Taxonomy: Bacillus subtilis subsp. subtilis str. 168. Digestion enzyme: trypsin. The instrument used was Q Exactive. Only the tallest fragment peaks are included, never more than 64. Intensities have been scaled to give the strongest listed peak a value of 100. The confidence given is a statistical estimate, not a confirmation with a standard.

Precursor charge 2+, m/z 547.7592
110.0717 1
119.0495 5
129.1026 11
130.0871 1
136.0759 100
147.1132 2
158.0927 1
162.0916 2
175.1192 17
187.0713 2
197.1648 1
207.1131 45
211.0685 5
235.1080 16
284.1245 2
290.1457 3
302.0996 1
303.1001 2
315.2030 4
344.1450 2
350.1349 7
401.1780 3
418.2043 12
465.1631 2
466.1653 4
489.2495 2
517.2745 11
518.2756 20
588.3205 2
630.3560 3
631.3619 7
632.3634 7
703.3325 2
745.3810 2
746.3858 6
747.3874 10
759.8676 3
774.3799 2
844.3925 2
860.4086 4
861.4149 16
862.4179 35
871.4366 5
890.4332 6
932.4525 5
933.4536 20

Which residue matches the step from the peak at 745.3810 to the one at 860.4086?
Delta = 115.0276; match: aspartate (D) (residue mass 115.0269).

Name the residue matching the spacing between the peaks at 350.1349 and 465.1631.
That is a gap of 115.0282, so it matches aspartate (D) (residue mass 115.0269).

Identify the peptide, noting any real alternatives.
- YADDIVQDR (confidence 0.99)

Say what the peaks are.
ion	m/z
immonium Y	136.0759
y1-NH3+	158.0927
y1+	175.1192
internal-AD	187.0713
a2+	207.1131
b2+	235.1080
y2+	290.1457
internal-ADD	302.0996
internal-DDI	344.1450
b3+	350.1349
y3-NH3+	401.1780
y3+	418.2043
b4+	465.1631
y4+	517.2745
y5+	630.3560
y6+	745.3810
y7+	860.4086

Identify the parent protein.
Putative aminopeptidase YtoP (ytoP, O34924), residues 36 to 44.

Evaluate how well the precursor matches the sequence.
The theoretical m/z is 547.7593, which gives an error of -0.1 ppm.